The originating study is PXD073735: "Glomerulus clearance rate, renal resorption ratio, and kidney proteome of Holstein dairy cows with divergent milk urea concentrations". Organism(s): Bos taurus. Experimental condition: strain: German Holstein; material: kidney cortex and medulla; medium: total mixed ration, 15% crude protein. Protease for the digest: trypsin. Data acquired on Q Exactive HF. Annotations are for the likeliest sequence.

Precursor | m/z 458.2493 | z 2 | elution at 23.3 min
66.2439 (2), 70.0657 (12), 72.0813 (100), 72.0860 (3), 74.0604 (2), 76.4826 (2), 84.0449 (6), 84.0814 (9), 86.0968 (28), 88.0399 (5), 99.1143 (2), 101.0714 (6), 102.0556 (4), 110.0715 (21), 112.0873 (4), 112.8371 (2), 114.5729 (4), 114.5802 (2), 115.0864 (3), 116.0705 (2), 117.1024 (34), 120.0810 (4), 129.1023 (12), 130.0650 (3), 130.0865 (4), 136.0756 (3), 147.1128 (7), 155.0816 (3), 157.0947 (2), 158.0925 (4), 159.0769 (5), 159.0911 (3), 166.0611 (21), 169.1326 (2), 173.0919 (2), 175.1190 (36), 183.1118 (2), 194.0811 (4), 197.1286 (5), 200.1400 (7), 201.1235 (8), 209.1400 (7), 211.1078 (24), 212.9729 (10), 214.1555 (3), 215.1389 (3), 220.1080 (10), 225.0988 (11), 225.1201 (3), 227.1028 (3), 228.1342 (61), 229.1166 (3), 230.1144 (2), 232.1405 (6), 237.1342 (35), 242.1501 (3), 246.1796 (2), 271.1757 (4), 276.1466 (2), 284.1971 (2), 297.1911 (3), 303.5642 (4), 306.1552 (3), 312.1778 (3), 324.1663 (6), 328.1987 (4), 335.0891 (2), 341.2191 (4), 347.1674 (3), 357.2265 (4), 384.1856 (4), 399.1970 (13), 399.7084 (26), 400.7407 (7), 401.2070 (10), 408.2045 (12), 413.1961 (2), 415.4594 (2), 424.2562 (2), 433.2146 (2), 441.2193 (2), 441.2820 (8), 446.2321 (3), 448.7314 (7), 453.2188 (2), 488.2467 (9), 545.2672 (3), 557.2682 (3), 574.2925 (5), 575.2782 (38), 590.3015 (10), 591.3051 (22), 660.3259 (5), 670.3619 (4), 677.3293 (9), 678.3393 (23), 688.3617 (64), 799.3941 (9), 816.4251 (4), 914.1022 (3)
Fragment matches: {"y1": 175.1190, "y4": 488.2467, "y5": 575.2782, "y6": 688.3617, "y7": 816.4251, "b2": 228.1342, "b3": 341.2191, "y1-NH3": 158.0925, "y3-NH3": 384.1856, "y5-H2O": 557.2682, "y7-NH3": 799.3941, "y7-H2O 2+": 399.7084, "b2-NH3": 211.1078, "a2": 200.1400, "LS-H2O internal": 183.1118, "LS internal": 201.1235, "QL-CO internal": 214.1555, "PE internal": 227.1028, "QL internal": 242.1501, "imm. P": 70.0657, "imm. V": 72.0813, "imm. E-H2O": 84.0449, "imm. L/I": 86.0968, "imm. Q": 101.0714, "imm. E": 102.0556, "imm. R-NH3": 112.0873}
Top candidate: VQLSSPER
Certainty: 99%
Runners-up: none
Modified residues: none | Precursor error: +2.1 ppm | Matched intensity: 51% | Bonds covered: 5 of 7 | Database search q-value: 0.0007 | From protein: alpha-mannosidase (MAN2C1, F1MWT0) | Precursor neutral mass: 914.484 Da